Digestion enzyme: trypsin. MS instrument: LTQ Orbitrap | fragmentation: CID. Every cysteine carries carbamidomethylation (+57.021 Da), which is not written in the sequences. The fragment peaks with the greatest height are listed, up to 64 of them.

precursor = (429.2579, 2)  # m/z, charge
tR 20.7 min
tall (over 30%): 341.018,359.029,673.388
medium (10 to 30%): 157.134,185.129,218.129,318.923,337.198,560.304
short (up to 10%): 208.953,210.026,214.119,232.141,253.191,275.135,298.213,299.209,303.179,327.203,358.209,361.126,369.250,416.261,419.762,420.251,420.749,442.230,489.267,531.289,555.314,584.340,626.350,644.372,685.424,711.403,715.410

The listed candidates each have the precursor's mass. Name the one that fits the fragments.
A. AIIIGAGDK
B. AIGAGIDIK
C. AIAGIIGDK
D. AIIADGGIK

Best fit: D
Matched b and y ions: 6 for A, 4 for B, 4 for C and 8 for D.

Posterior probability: 98%
Fragment annotation: 157.13 is a2, 185.13 is b2, 298.21 is b3, 299.21 is y3-H2O, 337.20 is y7++, 369.25 is b4, 420.25 is parent-H2O++, 420.75 is parent-NH3++, 489.27 is y5, 560.30 is y6, 673.39 is y7, 711.40 is b8